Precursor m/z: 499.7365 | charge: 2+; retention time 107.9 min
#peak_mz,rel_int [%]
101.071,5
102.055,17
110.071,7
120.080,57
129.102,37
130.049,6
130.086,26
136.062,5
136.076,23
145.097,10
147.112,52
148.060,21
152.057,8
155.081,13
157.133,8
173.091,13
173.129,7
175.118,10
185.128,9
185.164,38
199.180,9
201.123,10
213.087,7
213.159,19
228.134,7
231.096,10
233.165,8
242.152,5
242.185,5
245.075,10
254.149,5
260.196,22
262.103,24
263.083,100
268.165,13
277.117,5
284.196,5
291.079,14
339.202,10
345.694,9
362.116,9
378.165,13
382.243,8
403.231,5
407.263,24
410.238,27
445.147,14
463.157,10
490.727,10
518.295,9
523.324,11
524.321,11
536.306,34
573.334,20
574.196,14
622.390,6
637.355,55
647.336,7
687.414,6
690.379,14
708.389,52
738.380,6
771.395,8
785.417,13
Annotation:
* 147.112 = y1+ +K
* 260.196 = y2+ +L
* 407.263 = y3+ +F
* 536.306 = y4+ +E
* 637.355 = y5+ +T
* 708.389 = y6+ +A
* 291.079 = b2+ +C[Pyro-carbamidomethyl]F
* 362.116 = b3+ +A
* 129.102 = y1-H2O+
* 130.086 = y1-NH3+
* 242.185 = y2-H2O+
* 518.295 = y4-H2O+
* 690.379 = y6-H2O+
* 345.694 = y6-H2O++
* 574.196 = b5-H2O+
* 263.083 = a2+
* 490.727 = parent-H2O++
* 145.097 = internal-AT-CO
* 155.081 = internal-AT-H2O
* 173.091 = internal-AT
* 213.087 = internal-TE-H2O
* 231.096 = internal-TE
* 277.117 = internal-EF
* 378.165 = internal-TEF
* 102.055 = E immonium
* 120.080 = F immonium
Candidates, best first:
1. C[Pyro-carbamidomethyl]FATEFLK, moderate

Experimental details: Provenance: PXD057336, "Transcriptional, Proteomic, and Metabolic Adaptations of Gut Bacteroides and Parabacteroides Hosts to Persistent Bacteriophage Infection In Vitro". For digestion, trypsin was used. How were the spectra acquired? On Orbitrap Exploris 480, using HCD.